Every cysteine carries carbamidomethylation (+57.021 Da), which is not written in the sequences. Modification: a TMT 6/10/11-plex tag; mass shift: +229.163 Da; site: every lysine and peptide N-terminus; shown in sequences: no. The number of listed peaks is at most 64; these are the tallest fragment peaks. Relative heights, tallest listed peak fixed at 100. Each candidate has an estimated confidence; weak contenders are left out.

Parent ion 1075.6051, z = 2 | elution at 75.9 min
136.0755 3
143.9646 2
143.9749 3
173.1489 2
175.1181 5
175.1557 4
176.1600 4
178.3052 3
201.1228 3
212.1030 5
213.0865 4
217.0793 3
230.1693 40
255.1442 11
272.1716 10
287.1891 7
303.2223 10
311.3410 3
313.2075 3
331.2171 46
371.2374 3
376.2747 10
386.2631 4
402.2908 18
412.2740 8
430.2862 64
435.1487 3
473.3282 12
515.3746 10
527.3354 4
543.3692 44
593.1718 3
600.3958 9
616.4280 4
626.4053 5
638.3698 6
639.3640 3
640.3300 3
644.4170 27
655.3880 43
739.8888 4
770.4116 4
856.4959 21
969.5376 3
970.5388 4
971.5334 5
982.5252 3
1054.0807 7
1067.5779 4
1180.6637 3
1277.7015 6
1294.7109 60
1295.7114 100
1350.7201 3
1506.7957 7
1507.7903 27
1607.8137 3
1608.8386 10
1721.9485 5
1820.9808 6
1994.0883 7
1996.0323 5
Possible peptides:
#1 TVITPDPNLSIDQVGVPR | 99%
Formula: C92[13C]4H161N24[15N]O30; Theoretical neutral mass: 2149.1946 Da; Mass error: +0.5 ppm; Intensity explained: 64%; Backbone bonds with an ion: 13 of 17
Labelled peaks:
- 175.1181: y_1
- 201.1228: int LS
- 212.1030: int PN
- 213.0865: int PD
- 230.1693: cleaved tag
- 255.1442: y_2-NH3
- 272.1716: y_2
- 303.2223: a_1
- 331.2171: b_1
- 371.2374: y_3
- 402.2908: a_2
- 412.2740: b_2-H2O
- 430.2862: b_2
- 515.3746: a_3
- 527.3354: y_5
- 543.3692: b_3
- 626.4053: b_4-H2O
- 638.3698: y_6-NH3
- 640.3300: int PNLSID
- 644.4170: b_4
- 655.3880: y_6
- 770.4116: y_7
- 856.4959: b_6
- 970.5388: y_9
- 1067.5779: b_8
- 1180.6637: b_9
- 1277.7015: y_12-NH3
- 1294.7109: y_12
- 1506.7957: y_14
- 1607.8137: y_15

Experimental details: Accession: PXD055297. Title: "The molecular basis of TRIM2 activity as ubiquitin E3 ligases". Species listed for the study: Homo sapiens and Mus musculus. The study identifies ubiquitination substrates of the E3 ligase TRIM2 with ubiquitin-specific proximity labelling and TMT proteomics in transfected HEK293-T cells, maps TMEM106B ubiquitination sites and interactors, and profiles the full proteome of wild type versus TRIM2/TRIM3 double knockout mouse stem cell-derived neurons. Conditions of this sample: method: TMT isobaric labelling, high pH reversed-phase fractionation, nanoLC-MS/MS DDA; fraction: fraction 11. Peptides were produced with trypsin as the protease. Fragmentation = HCD.